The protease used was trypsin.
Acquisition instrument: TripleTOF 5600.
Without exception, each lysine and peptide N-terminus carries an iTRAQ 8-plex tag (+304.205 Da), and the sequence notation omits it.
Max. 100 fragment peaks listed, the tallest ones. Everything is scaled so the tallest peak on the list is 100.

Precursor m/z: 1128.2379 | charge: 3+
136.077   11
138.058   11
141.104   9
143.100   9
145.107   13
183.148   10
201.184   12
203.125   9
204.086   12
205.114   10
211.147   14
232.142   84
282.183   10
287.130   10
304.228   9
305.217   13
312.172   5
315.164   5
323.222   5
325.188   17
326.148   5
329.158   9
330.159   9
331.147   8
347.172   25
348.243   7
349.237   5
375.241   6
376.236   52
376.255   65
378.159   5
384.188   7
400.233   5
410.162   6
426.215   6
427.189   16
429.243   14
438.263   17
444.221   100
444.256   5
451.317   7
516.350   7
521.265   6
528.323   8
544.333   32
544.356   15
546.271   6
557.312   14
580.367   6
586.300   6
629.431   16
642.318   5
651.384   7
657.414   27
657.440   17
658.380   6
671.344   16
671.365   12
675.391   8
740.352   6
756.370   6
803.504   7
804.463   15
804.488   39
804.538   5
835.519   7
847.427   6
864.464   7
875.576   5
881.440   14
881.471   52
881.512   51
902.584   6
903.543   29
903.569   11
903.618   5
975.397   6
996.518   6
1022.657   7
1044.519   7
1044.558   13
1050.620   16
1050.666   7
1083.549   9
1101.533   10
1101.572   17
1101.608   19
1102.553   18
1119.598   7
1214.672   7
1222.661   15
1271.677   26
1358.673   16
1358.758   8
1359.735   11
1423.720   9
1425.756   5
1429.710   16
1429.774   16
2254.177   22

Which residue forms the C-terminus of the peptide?
R (arginine).

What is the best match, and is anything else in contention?
APAIFVFGDSNSDTGGLASGLGYPINLPN[Deamidated]GR, probability 98%

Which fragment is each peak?
imm(Y)	136.077
y2	232.142
int PAI	282.183
int PIN	325.188
y3-H2O	329.158
y3	347.172
b1	376.255
y4-NH3	427.189
y4	444.221
a3	516.350
int PAIFV	528.323
b3	544.333
y5	557.312
a4	629.431
b4	657.414
y6	671.344
int PAIFVF	675.391
b5	804.488
y8-NH3	864.464
y8	881.471
b6	903.569
y9	1044.558
b7	1050.620
y10	1101.572
y11	1214.672
b9	1222.661
y12	1271.677